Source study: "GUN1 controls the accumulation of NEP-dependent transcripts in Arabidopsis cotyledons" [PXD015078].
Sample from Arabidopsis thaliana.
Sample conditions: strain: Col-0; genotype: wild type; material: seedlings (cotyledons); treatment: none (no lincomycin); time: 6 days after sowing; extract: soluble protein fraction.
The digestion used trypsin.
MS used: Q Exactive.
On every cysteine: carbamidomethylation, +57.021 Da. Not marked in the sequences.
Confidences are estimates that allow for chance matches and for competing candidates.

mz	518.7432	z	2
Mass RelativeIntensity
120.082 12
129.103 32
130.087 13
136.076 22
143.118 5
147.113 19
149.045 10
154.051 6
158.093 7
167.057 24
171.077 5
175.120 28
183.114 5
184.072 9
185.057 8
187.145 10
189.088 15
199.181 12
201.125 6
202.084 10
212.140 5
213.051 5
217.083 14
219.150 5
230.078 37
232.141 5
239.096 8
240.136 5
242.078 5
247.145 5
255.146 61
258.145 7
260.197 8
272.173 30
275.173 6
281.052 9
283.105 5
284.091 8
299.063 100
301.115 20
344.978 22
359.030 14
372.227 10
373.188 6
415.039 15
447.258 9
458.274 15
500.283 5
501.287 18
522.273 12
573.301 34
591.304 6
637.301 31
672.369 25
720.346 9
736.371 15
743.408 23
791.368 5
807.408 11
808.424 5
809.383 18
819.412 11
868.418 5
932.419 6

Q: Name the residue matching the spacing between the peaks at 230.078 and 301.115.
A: That is a gap of 71.037, so it matches alanine (A) (residue mass 71.037).

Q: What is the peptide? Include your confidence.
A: NDAVDSM(ox)LR
Match confidence: high, 99%

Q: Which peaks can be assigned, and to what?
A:
y1: 175.120
y4: 522.273
y5: 637.301
y6: 736.371
y7: 807.408
b2: 230.078
b3: 301.115
y1-NH3: 158.093
y4-CH4SO: 458.274
y5-CH4SO: 573.301
y6-CH4SO: 672.369
y7-CH4SO: 743.408
b2-NH3: 213.051
b3-H2O: 283.105
b3-NH3: 284.091
a2: 202.084

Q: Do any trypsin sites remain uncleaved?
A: Zero.

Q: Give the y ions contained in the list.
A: y1, y4, y5, y6 and y7.